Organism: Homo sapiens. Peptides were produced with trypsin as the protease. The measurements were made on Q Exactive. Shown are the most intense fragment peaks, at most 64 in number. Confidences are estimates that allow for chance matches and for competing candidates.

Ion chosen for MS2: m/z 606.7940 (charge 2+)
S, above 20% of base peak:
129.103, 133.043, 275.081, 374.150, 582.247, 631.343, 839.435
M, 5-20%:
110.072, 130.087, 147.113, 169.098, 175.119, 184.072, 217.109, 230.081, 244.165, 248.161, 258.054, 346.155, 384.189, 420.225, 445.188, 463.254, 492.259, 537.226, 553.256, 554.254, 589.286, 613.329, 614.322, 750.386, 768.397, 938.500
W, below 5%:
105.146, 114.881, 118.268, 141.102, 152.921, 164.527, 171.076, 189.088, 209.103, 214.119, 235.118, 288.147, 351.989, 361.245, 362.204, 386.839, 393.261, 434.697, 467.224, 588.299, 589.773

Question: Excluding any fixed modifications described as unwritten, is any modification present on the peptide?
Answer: Yes, it carries carbamidomethylation on C1.

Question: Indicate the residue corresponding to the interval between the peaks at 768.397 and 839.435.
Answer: Difference 71.038, in line with alanine (A) (residue mass 71.037).

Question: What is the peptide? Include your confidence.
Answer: C[Carbamidomethyl]NVAHPATNTK
Assignment confidence: 0.99

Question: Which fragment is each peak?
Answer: 147.113 y1, 248.161 y2, 362.204 y3, 463.254 y4, 631.343 y6, 768.397 y7, 839.435 y8, 420.225 y8++, 938.500 y9, 275.081 b2, 374.150 b3, 445.188 b4, 582.247 b5, 129.103 y1-H2O, 130.087 y1-NH3, 613.329 y6-H2O, 614.322 y6-NH3, 750.386 y7-H2O, 258.054 b2-NH3, 133.043 a1, 346.155 a3, 554.254 a5, 141.102 internal PA-CO, 169.098 internal PA, 209.103 internal AH, 214.119 internal NV, 235.118 internal HP, 384.189 internal PATN, 110.072 imm H